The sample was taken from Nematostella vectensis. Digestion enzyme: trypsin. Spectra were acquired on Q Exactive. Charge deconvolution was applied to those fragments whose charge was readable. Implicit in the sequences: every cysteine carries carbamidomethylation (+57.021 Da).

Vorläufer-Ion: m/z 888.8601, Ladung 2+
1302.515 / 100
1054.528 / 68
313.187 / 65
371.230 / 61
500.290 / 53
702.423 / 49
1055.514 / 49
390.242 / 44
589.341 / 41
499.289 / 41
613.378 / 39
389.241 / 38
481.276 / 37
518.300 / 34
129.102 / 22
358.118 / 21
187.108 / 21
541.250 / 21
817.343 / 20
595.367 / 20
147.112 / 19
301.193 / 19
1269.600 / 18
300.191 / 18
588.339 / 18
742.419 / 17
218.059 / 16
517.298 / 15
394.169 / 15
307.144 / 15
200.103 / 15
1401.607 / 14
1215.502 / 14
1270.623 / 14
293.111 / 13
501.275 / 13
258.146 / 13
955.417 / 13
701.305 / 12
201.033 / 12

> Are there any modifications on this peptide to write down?
No reportable modification.

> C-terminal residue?
K, that is, lysine.

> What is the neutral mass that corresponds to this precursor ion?
The m/z less the proton mass (1.00728), all multiplied by 2, is 1775.706 Da.

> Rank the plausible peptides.
GCGTVSCTHFEFSCK
Certainty: secure, 99%

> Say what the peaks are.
{"147.11": "y1", "307.14": "y2", "394.17": "y3", "541.25": "y4", "817.34": "y6", "1215.50": "y9", "1302.52": "y10", "1401.61": "y11", "701.31": "y11 2+", "218.06": "b2", "129.10": "y1-H2O", "358.12": "b4-H2O", "258.15": "int. GTV"}

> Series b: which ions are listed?
b2.

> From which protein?
Uncharacterized protein (NEMVEDRAFT_v1g241327, A7RXB7), residues 274 to 288.

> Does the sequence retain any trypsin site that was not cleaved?
Zero.